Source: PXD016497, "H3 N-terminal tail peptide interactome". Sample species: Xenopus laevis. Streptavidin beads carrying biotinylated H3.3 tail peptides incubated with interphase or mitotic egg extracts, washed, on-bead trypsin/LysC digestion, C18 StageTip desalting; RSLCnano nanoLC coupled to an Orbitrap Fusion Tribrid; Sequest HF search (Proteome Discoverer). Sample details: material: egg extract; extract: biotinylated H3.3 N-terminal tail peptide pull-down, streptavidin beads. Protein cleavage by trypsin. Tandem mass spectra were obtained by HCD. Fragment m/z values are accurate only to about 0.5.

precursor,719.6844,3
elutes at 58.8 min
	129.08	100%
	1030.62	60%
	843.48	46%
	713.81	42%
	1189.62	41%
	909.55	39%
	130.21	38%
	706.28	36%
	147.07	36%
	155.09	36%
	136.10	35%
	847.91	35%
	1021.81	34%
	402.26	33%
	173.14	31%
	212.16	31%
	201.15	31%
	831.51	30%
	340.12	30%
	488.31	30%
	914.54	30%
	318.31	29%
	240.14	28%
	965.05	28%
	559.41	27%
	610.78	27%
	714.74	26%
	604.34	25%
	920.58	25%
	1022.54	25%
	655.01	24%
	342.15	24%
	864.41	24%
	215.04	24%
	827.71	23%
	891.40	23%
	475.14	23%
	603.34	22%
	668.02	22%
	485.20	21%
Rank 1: PGGQYTNLHFQAHSMGLGNK (prob. 99%)
Monoisotopic mass: 2156.0222 Da; Error: +4.3 ppm; Bond coverage: 14 of 19; Precursor neutral mass: 2156.031 Da; Residues whose order the peaks leave open: N7-L8, F10-Q11, S14-M15, G16-L17, G18-N19
Annotated peaks: y1-H2O (129.08), y19²⁺ (1030.62), y8 (843.48), parent-H2O³⁺ (713.81), y11 (1189.62), y16²⁺ (909.55), y7 (706.28), y1 (147.07), b2 (155.09), imm Y (136.10), b3 (212.16), b8 (831.51), b4 (340.12), y5 (488.31), y9 (914.54), y3 (318.31), b6 (604.34), b17²⁺ (920.58), y12-H2O²⁺ (655.01), y15²⁺ (827.71), b5-H2O or b9²⁺ (485.20)